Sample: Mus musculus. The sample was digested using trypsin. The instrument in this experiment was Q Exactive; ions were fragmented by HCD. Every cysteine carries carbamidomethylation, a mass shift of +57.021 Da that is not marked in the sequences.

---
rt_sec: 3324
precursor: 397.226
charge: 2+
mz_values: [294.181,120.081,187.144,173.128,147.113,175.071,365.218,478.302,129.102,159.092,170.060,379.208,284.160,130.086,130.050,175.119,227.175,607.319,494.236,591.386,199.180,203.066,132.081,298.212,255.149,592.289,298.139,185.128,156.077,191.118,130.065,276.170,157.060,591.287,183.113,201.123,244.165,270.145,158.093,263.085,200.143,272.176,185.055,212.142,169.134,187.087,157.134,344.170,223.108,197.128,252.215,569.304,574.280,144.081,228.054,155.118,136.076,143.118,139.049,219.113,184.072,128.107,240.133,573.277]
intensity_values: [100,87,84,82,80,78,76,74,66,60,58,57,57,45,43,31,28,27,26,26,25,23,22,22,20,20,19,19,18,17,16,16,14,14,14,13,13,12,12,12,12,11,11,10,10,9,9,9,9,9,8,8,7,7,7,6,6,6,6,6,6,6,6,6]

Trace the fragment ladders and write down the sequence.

The precursor ion at m/z 397.226 carries charge 2+, so its neutral mass is 792.437 Da.

Series: y; read from: C-terminus; start: water plus a proton (19.018):
y1 147.113: +128.095 = K
y2 294.181: +147.068 = F
y3 365.218: +71.037 = A
y4 478.302: +113.084 = L/I
y5 591.386: +113.084 = L/I
What remains between the final y ion and the whole peptide (MH+)? 202.06 = maybe A + M, or D + S; order not shown

Putting the steps together: [gap 202.06]LLAFK. This is not a full sequence. L is written for L/I.

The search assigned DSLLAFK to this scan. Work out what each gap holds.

The gap of 202.06 is DS, calculated 202.059.
The peptide's calculated mass is 792.438 Da.

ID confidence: near certain
Peak labels:
120.081	imm. F
129.102	y1-H2O
130.086	y1-NH3
147.113	y1
175.071	a2
185.055	b2-H2O
203.066	b2
276.170	y2-H2O
294.181	y2
298.139	b3-H2O
298.212	int(LLA)
365.218	y3
478.302	y4
591.386	y5